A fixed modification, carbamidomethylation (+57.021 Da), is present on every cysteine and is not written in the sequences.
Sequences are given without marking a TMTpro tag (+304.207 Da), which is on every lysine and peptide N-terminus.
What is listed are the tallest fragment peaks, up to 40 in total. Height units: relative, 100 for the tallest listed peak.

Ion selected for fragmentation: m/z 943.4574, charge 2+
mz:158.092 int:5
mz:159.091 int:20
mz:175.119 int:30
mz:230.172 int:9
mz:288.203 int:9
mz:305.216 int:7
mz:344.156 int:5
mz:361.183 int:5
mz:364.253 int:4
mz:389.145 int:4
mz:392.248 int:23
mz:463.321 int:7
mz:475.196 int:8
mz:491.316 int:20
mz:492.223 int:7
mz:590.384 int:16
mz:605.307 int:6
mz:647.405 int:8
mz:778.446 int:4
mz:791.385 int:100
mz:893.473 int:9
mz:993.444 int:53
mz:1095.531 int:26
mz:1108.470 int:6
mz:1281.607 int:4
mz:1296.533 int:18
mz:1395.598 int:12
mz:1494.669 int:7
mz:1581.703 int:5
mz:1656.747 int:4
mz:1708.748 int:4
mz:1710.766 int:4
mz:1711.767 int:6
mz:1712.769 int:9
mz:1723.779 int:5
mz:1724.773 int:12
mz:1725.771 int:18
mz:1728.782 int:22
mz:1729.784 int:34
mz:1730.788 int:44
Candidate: SVVGMDSDWLMGER (prob. 99%)
Modified residues: only the fixed ones | Chemical formula: C74[13C]7H129N19[15N]2O26S2 | Calculated monoisotopic mass: 1884.9035 Da | Precursor error: -1.7 ppm | Share of listed intensity explained: 69% | Bonds covered: 11 of 13 | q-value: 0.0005 | Source protein: Endophilin-B1 (SH3GLB1, Q9Y371) | Residues: 336-349 | Taxon: Homo sapiens
Annotated peaks:
175.119 → y1
361.183 → y3
492.223 → y4
605.307 → y5
791.385 → y6
993.444 → y8
1108.470 → y9
1296.533 → y11
1395.598 → y12
1494.669 → y13
392.248 → b1
491.316 → b2
590.384 → b3
647.405 → b4
778.446 → b5
893.473 → b6
1095.531 → b8
1281.607 → b9
158.092 → y1-17
344.156 → y3-17
475.196 → y4-17
364.253 → a1
463.321 → a2
389.145 → int. SDW
159.091 → imm W
305.216 → tag ion

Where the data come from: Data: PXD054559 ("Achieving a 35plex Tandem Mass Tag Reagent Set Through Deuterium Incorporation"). In terms of species, the sample is from Homo sapiens. Experimental condition: material: cells. The proteins had been digested by trypsin. Dissociation method: HCD.